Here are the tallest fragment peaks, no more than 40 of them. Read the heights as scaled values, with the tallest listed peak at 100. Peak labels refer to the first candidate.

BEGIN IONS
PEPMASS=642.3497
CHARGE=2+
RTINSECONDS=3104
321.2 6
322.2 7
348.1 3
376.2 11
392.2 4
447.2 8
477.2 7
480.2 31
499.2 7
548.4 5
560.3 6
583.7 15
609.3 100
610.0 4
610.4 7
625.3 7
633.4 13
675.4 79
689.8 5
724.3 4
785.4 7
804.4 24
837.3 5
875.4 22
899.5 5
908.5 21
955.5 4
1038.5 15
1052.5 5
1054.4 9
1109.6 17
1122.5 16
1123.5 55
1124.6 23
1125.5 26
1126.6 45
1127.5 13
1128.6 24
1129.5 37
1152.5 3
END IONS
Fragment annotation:
  480.2 y4
  609.3 y5
  724.3 y6
  837.3 y7
  908.5 y8
  376.2 b1
  447.2 b2
  560.3 b3
  675.4 b4
  804.4 b5
  875.4 b6
  1038.5 b7
  1109.6 b8
  392.2 y3-NH3
  348.1 a1
  633.4 precursor-H2O++
Plausible peptides:
1. (tmtpro)-AALDEAYAR, 99%
Elemental formula: C50[13C]7H91N13[15N]2O18
Theoretical neutral mass: 1282.6842 Da
Matched intensity: 51%
Cleavages seen: 8 of 8
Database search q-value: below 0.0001
Taxon: Streptomyces formicae
Neutral mass: 1282.685 Da
Order not fixed by the main ion series: none

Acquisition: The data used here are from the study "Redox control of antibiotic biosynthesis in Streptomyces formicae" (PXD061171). Species sampled: Streptomyces formicae. Sample conditions: material: whole-cell biomass; medium: SFM agar; time: 5 days growth. For digestion, trypsin was used. Data were collected with CID fragmentation on Orbitrap Eclipse. Fragment masses are of low resolution, good to about 0.5 m/z.